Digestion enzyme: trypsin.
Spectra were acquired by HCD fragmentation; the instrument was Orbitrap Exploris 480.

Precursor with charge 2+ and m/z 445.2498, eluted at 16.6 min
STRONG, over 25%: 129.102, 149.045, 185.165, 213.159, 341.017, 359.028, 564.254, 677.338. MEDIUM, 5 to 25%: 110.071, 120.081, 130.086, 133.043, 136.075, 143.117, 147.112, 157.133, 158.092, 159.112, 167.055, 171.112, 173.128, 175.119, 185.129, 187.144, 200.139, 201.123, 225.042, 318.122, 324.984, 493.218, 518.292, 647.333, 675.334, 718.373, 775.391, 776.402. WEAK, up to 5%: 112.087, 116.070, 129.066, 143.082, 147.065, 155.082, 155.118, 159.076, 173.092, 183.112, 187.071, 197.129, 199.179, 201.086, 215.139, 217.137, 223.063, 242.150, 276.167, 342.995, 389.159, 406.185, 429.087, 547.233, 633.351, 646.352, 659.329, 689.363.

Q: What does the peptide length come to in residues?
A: The peptide has 8 residues.

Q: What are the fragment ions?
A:
* 112.087 = imm(R-NH3)
* 133.043 = imm(C(cam))
* 157.133 = IA-CO internal
* 158.092 = y1-NH3
* 159.076 = AS internal
* 175.119 = y1
* 185.129 = IA internal
* 185.165 = a2
* 213.159 = b2
* 318.122 = y2-NH3
* 389.159 = y3-NH3
* 406.185 = y3
* 493.218 = y4
* 547.233 = y5-NH3
* 564.254 = y5
* 659.329 = y6-H2O
* 677.338 = y6
* 776.402 = y7

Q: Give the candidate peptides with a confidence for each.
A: IVIASAC(cam)R
Estimated probability: 99%
Other contenders: nothing close

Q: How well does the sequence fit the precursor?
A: Computed m/z 445.2498, giving -0.1 ppm error.